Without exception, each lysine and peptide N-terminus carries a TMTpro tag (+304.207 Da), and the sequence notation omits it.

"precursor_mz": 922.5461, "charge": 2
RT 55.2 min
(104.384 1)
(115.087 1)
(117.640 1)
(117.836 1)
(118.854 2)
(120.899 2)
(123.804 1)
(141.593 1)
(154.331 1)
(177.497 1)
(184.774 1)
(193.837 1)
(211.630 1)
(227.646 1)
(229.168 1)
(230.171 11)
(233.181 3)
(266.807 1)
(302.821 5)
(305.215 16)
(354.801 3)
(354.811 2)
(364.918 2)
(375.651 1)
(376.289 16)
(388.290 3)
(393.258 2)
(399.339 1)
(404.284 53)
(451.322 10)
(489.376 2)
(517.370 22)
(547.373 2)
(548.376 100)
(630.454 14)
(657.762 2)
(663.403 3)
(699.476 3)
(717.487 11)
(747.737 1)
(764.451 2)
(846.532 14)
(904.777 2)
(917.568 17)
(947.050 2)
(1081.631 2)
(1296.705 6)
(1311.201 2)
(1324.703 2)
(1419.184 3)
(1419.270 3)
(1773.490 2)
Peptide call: VILSEAYTDPK (prob. 99%)
Mods: only the fixed ones | Elemental formula: C72[13C]14H140N14[15N]4O25 | Error: +10.2 ppm | Explained intensity: 79% | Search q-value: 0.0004 | From protein: Tumor necrosis factor receptor type 1-associated DEATH domain protein (Tradd, Q3U0V2) | Residues: 26-36 | Protein's organism: Mus musculus | Order not fixed by the main ion series: none
Peak labels: 548.376 y2; 404.284 b1; 517.370 b2; 917.568 b6; 305.215 whole tag; 376.289 a1; 630.454 b3; 846.532 b5; 717.487 b4; 451.322 y1; 1296.705 b9; 663.403 y3; 699.476 b4-H2O; 489.376 a2; 764.451 y4

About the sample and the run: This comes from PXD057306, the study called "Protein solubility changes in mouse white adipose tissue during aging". Organism(s): Mus musculus. The study examines how protein solubility (the insoluble proteome) changes in mouse white adipose tissue with aging. Soluble and insoluble tissue fractions were labeled with 18-plex TMT, pooled into one mix, and analyzed as a series of basic pH reverse phase fractions. The sample: run type: fraction series; material: white adipose tissue; fraction: basic pH reverse phase fraction 34. The digestion used trypsin. Fragmentation was carried out by HCD, with Q Exactive HF as the instrument.